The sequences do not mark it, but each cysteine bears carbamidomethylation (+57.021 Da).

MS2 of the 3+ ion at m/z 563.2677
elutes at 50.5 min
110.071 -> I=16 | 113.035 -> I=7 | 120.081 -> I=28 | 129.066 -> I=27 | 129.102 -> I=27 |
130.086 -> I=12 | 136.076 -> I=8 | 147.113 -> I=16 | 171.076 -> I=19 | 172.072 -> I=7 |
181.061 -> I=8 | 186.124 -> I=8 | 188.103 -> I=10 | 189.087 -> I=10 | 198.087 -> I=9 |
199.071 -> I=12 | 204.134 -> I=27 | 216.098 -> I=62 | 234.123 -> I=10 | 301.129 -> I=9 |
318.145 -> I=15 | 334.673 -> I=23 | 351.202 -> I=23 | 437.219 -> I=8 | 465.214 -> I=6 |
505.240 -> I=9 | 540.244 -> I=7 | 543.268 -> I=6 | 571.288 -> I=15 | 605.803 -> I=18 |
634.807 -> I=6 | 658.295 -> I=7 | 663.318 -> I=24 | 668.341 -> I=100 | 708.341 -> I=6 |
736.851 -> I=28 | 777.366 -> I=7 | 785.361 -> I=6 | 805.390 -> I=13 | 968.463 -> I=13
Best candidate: TNFDK[GG]YHPGYFGK [confident]
PTMs: a diglycine remnant of ubiquitin on K5; Calculated mass: 1686.7791 Da; Matched intensity: 80%; Cleavages seen: 9 of 12; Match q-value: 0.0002; From protein: 60s ribosomal protein l28 (A0A0F7SY71); Location: 43-55; Species: Phaffia rhodozyma; Measured neutral mass: 1686.781 Da; Order not fixed by the main ion series: T1-N2, Y6-H7, G9-Y10
Assignments: 147.113 y1, 204.134 y2, 351.202 y3, 571.288 y5, 668.341 y6, 334.673 y6^2+, 968.463 y8, 605.803 y9^2+, 663.318 y10^2+, 736.851 y11^2+, 216.098 b2, 129.102 y1-H2O, 130.086 y1-NH3, 186.124 y2-H2O, 785.361 y12-NH3^2+, 198.087 b2-H2O, 199.071 b2-NH3, 188.103 a2, 301.129 int. YH, 318.145 int. PGY, 465.214 int. PGYF, 505.240 int. FDK[GG], 543.268 int. K[GG]YH, 658.295 int. DK[GG]YH, 110.071 immonium H, 120.081 immonium F, 136.076 immonium Y

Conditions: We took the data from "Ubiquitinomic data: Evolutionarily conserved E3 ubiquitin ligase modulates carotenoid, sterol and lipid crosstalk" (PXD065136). Sampled organism(s): Phaffia rhodozyma. Peptides were produced with trypsin as the protease. Acquisition details: instrument Q Exactive HF-X, fragmentation HCD.